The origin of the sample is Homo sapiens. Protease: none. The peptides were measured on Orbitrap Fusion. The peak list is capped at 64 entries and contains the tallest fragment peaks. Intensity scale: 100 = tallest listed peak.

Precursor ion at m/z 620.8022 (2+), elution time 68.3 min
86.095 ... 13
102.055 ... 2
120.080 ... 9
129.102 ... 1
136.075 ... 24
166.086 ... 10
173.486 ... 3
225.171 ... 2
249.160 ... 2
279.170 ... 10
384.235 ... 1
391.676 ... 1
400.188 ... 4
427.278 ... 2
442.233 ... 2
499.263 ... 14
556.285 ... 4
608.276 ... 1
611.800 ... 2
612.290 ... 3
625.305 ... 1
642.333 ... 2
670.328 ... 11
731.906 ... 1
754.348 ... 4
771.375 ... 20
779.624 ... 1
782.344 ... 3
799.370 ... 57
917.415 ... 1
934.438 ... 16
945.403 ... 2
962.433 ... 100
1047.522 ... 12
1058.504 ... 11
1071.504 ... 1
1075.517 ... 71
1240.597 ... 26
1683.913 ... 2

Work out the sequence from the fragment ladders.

Neutral precursor mass: 1239.590 Da, from m/z 620.8022 at charge 2+.

y ladder as read from the C-terminus, with water plus a proton (19.018) as the base:
y1 166.086: +147.068 = F
y2 279.170: +113.084 = L/I
y3 442.233: +163.063 = Y
Intact peptide (MH+) less the final y ion: 798.36 = an open gap

Here is the b series, read from the N-terminus and starting from a proton (1.007):
b? 384.235: +383.228 = an open gap
b? 499.263: +115.028 = D
b? 556.285: +57.022 = G
b? 670.328: +114.043 = N
b? 799.370: +129.042 = E
b? 962.433: +163.063 = Y
b? 1075.517: +113.084 = L/I
Between the last b ion and the whole peptide (MH+ - H2O): 147.07 = F

Reading, N- to C-terminus: (383.228 Da)DGNEYLF (unresolved stretches are given as masses). I and L are not distinguished.

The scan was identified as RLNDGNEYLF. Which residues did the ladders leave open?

Gap 383.228 -> RLN (383.228)
Its calculated mass is 1239.588 Da, and the precursor gives 1239.590.

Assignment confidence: 99%
Annotation: 86.095: immonium L/I; 102.055: immonium E; 120.080: immonium F; 136.075: immonium Y; 166.086: y(1); 279.170: y(2); 384.235: b(3); 391.676: b(7)-NH3^2+; 400.188: b(7)^2+; 442.233: y(3); 499.263: b(4); 556.285: b(5); 611.800: precursor-H2O^2+; 612.290: precursor-NH3^2+; 642.333: a(6); 670.328: b(6); 771.375: a(7); 782.344: b(7)-NH3; 799.370: b(7); 934.438: a(8); 945.403: b(8)-NH3; 962.433: b(8); 1047.522: a(9); 1075.517: b(9); 1240.597: precursor